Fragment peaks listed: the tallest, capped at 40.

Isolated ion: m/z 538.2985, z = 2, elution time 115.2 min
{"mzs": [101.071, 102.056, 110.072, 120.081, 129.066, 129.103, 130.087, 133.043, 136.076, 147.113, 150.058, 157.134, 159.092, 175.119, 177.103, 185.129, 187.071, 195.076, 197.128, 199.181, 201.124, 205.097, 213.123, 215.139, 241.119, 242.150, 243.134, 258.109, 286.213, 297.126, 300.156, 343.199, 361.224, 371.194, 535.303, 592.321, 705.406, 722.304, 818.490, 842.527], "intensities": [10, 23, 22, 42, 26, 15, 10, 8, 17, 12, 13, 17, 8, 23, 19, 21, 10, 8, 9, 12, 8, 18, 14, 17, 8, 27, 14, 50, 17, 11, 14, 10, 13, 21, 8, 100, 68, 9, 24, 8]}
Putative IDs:
#1 AGELIGNFVR (prob. 99%)
Modifications: none
Molecular formula: C48H78N14O14
Theoretical neutral mass: 1074.5822 Da
Precursor error: +0.2 ppm
Explained intensity: 59%
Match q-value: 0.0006
Residues the ladder does not order: A1-G2, N7-V9
Peaks accounted for: a(2)+ 101.071, immonium E 102.056, immonium F 120.081, b(2)+ 129.066, y(1)+ 175.119, int GE 187.071, int EL-CO 215.139, int EL 243.134, b(3)+ 258.109, int GEL 300.156, a(4)+ 343.199, b(4)+ 371.194, y(4)+ 535.303, y(5)+ 592.321, y(6)+ 705.406, y(7)+ 818.490

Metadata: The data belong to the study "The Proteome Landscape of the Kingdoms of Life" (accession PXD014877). Conditions of this sample: organism: Gallus gallus; fraction: high-pH fraction 7. Proteins were subjected to digestion with trypsin. Acquisition: HCD on Q Exactive.